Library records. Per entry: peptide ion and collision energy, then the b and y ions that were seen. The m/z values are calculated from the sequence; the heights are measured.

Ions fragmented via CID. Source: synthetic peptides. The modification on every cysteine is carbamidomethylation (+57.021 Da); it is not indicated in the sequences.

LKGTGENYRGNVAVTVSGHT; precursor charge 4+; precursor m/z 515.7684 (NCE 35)
201.093 5 y4²⁺
229.142 1 b5²⁺
242.186 3 b2
250.627 4 y5²⁺
257.124 1 y2
299.208 1 b3
301.151 17 y6²⁺
314.146 15 y3
350.685 10 y7²⁺
359.521 1 b10³⁺
386.203 1 y8²⁺
397.535 2 b11³⁺
400.255 2 b4
401.178 68 y4
430.558 7 b12³⁺
432.217 1 b8²⁺
435.738 1 y9²⁺
454.237 49 y13³⁺
487.260 40 b14³⁺
492.759 2 y10²⁺
500.246 25 y5
521.270 6 y11²⁺
535.266 1 y15³⁺
538.778 4 b10²⁺
553.965 37 b16³⁺
554.273 37 y16³⁺
587.955 1 y17³⁺
599.320 2 y12²⁺
601.294 62 y6
601.983 14 b18³⁺
606.962 1 y18³⁺
645.333 48 b12²⁺
647.669 12 b19³⁺
649.661 2 y19³⁺
680.852 100 y13²⁺
700.362 18 y7
730.386 38 b14²⁺
737.873 1 y14²⁺
780.910 20 b15²⁺
802.395 1 y15²⁺
830.444 4 b16²⁺
830.906 4 y16²⁺
863.426 1 b8
873.960 1 b17²⁺
881.429 1 y17²⁺
902.471 1 b18²⁺
1019.527 1 b9

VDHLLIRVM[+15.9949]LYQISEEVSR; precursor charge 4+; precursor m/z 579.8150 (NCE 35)
175.119 2 y1
181.113 1 y3²⁺
215.103 1 b2
233.126 1 b4²⁺
245.635 1 y4²⁺
262.151 10 y2
283.176 1 b7³⁺
289.668 1 b5²⁺
310.156 2 y5²⁺
316.199 1 b8³⁺
346.211 2 b6²⁺
352.162 1 b3
353.672 17 y6²⁺
361.219 19 y3
402.906 1 b10³⁺
410.214 6 y7²⁺
424.261 1 b7²⁺
457.260 5 b11³⁺
465.246 2 b4
474.243 1 y8²⁺
490.262 33 y4
542.615 1 y13³⁺
580.310 1 y14³⁺
603.855 16 b10²⁺
609.666 3 b15³⁺
612.317 1 y10²⁺
618.005 1 y15³⁺
619.305 40 y5
655.699 1 y16³⁺
685.387 7 b11²⁺
685.703 7 b17³⁺
685.835 26 y11²⁺
691.414 2 b6
706.337 40 y6
714.714 5 b18³⁺
735.369 2 y12²⁺
739.728 1 y18³⁺
749.416 100 b12²⁺
805.958 71 b13²⁺
819.421 8 y7
847.515 1 b7
849.474 14 b14²⁺
926.503 1 y15²⁺
946.583 1 b8
947.479 1 y8
1051.575 1 y17²⁺
1071.567 1 b18²⁺
1093.619 1 b9
1110.543 1 y9
1206.703 1 b10
1223.627 1 y10
1369.766 1 b11
1370.662 1 y11

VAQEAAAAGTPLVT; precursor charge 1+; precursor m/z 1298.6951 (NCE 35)
428.214 1 b4
429.271 1 y4
499.251 1 b5
530.318 1 y5
570.288 3 b6
587.340 1 y6
641.325 8 b7
658.377 8 y7
712.362 36 b8
729.414 6 y8
769.384 10 b9
800.451 3 y9
870.432 96 b10
871.488 9 y10
967.484 1 b11
1000.531 1 y11
1080.568 13 b12
1128.589 1 y12
1179.637 100 b13
1199.627 1 y13

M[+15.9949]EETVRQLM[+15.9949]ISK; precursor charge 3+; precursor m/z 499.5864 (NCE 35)
147.113 2 y1
174.118 1 y3²⁺
234.145 3 y2
247.636 1 y4²⁺
277.085 7 b2
304.178 1 y5²⁺
347.229 3 y3
368.207 1 y6²⁺
381.676 3 b6²⁺
406.128 7 b3
445.705 2 b7²⁺
446.258 26 y7²⁺
494.264 22 y4
507.176 1 b4
546.316 44 y9²⁺
575.765 5 b9²⁺
606.244 1 b5
607.348 5 y5
610.837 100 y10²⁺
632.307 3 b10²⁺
675.358 35 y11²⁺
675.823 35 b11²⁺
735.407 3 y6
762.345 1 b6
890.404 1 b7
891.508 1 y7
1003.488 1 b8
1091.624 1 y9
1150.523 1 b9

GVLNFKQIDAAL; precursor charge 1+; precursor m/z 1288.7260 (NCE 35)
384.224 1 b4
389.203 1 y4
502.287 1 y5
531.293 6 b5
630.346 1 y6
659.388 6 b6
758.441 6 y7
787.446 21 b7
900.530 37 b8
905.509 5 y8
1015.557 57 b9
1019.552 6 y9
1086.594 42 b10
1132.636 7 y10
1157.631 100 b11
1231.704 1 y11

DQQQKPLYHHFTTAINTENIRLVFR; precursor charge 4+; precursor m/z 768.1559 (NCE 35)
244.093 2 b2
322.187 1 y2
349.542 1 y8³⁺
363.182 1 b6²⁺
372.151 3 b3
380.193 1 b9³⁺
383.224 1 y9³⁺
402.266 1 y6²⁺
421.239 1 y10³⁺
421.256 1 y3
425.879 1 b10³⁺
459.288 6 y7²⁺
474.902 1 b11³⁺
500.210 3 b4
501.256 1 b8²⁺
508.585 3 b12³⁺
516.295 1 y13³⁺
534.340 3 y4
542.267 1 b13³⁺
569.786 4 b9²⁺
574.333 2 y9²⁺
603.641 2 b15³⁺
628.305 2 b5
631.354 5 y10²⁺
641.655 2 b16³⁺
644.687 20 y16³⁺
675.338 2 b17³⁺
687.896 7 y11²⁺
690.373 8 y17³⁺
690.441 8 y5
711.849 17 b11²⁺
718.352 4 b18³⁺
723.415 8 y12²⁺
744.727 13 y18³⁺
756.366 9 b19³⁺
762.373 1 b12²⁺
773.939 8 y13²⁺
812.897 1 b13²⁺
814.773 54 y20³⁺
824.462 74 y14²⁺
838.442 3 b7
846.095 3 b21³⁺
848.416 4 b14²⁺
857.471 21 y21³⁺
897.997 100 y15²⁺
900.157 13 y22³⁺
904.958 2 b15²⁺
916.812 4 b23³⁺
917.568 2 y7
942.844 3 y23³⁺
961.979 2 b16²⁺
965.835 4 b24³⁺
966.526 36 y16²⁺
985.530 2 y24³⁺
1001.505 5 b8
1012.503 1 b17²⁺
1035.056 8 y17²⁺
1046.611 1 y8
1077.024 2 b18²⁺
1116.587 3 y18²⁺
1134.046 1 b19²⁺
1138.564 16 b9
1147.658 1 y9
1173.129 1 y19²⁺
1190.588 1 b20²⁺
1221.656 6 y20²⁺
1261.701 1 y10
1268.638 1 b21²⁺
1275.623 1 b10
1285.703 1 y21²⁺
1325.180 1 b22²⁺
1349.732 1 y22²⁺
1374.714 1 b23²⁺
1374.785 1 y11
1413.762 1 y23²⁺
1422.691 1 b11
1445.822 1 y12
1546.870 1 y13
1624.787 1 b13
1647.918 1 y14
1808.908 1 b15